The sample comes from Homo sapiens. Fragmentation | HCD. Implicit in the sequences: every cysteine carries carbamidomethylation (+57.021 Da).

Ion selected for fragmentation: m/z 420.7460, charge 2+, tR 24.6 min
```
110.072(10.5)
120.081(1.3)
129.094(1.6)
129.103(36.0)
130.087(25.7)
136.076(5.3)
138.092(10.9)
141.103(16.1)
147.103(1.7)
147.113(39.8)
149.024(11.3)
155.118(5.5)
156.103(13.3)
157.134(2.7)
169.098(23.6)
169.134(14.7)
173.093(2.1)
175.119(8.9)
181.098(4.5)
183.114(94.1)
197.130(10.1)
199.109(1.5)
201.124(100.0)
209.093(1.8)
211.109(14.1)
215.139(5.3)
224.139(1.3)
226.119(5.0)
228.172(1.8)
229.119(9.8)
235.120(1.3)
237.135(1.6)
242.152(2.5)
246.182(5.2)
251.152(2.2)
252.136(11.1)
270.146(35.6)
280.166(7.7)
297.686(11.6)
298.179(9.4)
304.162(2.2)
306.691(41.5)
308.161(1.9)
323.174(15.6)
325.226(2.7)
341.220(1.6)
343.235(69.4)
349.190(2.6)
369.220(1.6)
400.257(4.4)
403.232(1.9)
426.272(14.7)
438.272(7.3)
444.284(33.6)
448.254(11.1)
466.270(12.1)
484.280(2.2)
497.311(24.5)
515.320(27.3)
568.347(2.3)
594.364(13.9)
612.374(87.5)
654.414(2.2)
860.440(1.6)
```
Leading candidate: EVPATPVK - 0.99
Mods: none; Molecular formula: C38H65N9O12; Calculated mass: 839.4753 Da; Explained intensity: 74%; Taxon: Homo sapiens; Residues the ladder does not order: E1-V2
Peak assignments:
| m/z | ion |
|---|---|
| 129.103 | y1-H2O |
| 130.087 | y1-NH3 |
| 141.103 | internal PA-CO |
| 147.113 | y1 |
| 169.098 | internal PA |
| 169.134 | internal VP-CO |
| 173.093 | internal AT |
| 181.098 | internal TP-H2O |
| 197.130 | internal VP |
| 199.109 | internal TP |
| 201.124 | a2 |
| 211.109 | b2-H2O |
| 228.172 | y2-H2O |
| 229.119 | b2 |
| 246.182 | y2 |
| 252.136 | internal PAT-H2O |
| 270.146 | internal PAT |
| 297.686 | y6-H2O^2 |
| 298.179 | a3 |
| 306.691 | y6^2 |
| 308.161 | b3-H2O |
| 325.226 | y3-H2O |
| 343.235 | y3 |
| 426.272 | y4-H2O |
| 444.284 | y4 |
| 466.270 | internal PATPV |
| 497.311 | y5-H2O |
| 515.320 | y5 |
| 594.364 | y6-H2O |
| 612.374 | y6 |